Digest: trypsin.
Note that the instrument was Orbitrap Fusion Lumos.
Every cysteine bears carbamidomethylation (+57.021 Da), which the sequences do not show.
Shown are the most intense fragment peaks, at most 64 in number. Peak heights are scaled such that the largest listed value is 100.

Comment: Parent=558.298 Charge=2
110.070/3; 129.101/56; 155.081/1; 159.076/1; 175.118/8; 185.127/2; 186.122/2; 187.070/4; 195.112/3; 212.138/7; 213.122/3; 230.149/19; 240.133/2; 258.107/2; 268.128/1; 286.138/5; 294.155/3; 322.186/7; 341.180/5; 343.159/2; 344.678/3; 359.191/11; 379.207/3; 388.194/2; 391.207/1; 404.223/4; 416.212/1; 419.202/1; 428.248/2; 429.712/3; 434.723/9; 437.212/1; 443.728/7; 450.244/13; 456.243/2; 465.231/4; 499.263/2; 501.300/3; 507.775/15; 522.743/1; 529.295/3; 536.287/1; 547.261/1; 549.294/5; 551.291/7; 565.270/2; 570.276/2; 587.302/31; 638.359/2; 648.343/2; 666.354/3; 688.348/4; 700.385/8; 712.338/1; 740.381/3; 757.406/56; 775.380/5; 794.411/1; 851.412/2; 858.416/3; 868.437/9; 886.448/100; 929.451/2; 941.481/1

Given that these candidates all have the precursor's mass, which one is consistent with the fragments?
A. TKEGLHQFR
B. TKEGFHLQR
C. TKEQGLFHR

Selected: A, TKEGLHQFR. The matched b and y ions number 18 for A, 11 for B and 9 for C.

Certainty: 99%
Assignments:
110.070 → immonium H
159.076 → internal-EG-CO
175.118 → y1
187.070 → internal-EG
212.138 → b2-H2O
213.122 → b2-NH3
230.149 → b2
294.155 → y4²⁺
322.186 → y2
341.180 → b3-H2O
359.191 → b3
379.207 → y6²⁺
416.212 → b4
428.248 → internal-KEGL
434.723 → y7-H2O²⁺
437.212 → internal-EGLH
443.728 → y7²⁺
450.244 → y3
499.263 → y8-NH3²⁺
501.300 → a5
507.775 → y8²⁺
529.295 → b5
549.294 → prec-H2O²⁺
570.276 → y4-NH3
587.302 → y4
638.359 → a6
648.343 → b6-H2O
666.354 → b6
700.385 → y5
740.381 → y6-NH3
757.406 → y6
794.411 → b7
868.437 → y7-H2O
886.448 → y7
941.481 → b8